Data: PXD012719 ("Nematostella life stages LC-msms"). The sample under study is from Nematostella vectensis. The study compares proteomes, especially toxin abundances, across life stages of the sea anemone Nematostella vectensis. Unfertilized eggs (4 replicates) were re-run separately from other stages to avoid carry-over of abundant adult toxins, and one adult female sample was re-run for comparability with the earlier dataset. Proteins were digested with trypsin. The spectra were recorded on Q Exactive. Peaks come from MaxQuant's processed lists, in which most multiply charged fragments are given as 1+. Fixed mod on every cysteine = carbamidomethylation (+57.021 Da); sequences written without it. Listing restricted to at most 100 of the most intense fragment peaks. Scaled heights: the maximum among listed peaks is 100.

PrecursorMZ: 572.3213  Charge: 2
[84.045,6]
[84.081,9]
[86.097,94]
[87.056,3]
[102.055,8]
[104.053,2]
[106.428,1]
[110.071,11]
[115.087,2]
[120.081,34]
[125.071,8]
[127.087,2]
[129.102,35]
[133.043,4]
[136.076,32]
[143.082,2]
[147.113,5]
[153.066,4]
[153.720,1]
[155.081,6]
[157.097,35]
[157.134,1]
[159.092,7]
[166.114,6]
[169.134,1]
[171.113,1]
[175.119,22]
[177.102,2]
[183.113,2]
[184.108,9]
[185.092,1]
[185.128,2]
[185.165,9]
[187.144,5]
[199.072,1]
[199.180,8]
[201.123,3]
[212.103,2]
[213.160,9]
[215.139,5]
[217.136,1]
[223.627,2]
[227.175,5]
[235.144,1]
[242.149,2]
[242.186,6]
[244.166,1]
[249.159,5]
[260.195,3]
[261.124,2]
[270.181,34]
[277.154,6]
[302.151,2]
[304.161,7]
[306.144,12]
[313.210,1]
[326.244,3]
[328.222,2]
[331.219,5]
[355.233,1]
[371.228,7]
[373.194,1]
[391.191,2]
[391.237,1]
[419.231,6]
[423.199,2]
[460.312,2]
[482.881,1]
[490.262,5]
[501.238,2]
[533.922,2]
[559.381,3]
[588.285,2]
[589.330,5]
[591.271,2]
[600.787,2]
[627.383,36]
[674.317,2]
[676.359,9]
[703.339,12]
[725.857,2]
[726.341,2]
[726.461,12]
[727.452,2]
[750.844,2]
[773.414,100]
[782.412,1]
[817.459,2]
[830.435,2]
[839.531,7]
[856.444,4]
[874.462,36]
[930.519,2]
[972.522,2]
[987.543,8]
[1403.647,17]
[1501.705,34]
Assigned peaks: 175.119 y1, 304.161 y2, 391.191 y3, 490.262 y4, 589.330 y5, 676.359 y6, 773.414 y7, 874.462 y8, 987.543 y9, 157.097 b1, 270.181 b2, 371.228 b3, 856.444 y8-H2O, 129.102 a1, 242.186 a2, 185.092 int(PS), 187.144 int(IT-CO), 215.139 int(IT), 84.045 imm(E-H2O), 86.097 imm(L/I), 102.055 imm(E)
Shortlist:
#1 [+43.0058]-LITPSVVSER, probability 85%
#2 none of these, probability 15%
Elemental formula: C49H86N14O17
Calculated monoisotopic mass: 1142.6295 Da
Error: -1.3 ppm
Share of listed intensity explained: 52%
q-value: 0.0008
Measured neutral mass: 1142.628 Da
Residues whose order the peaks leave open: none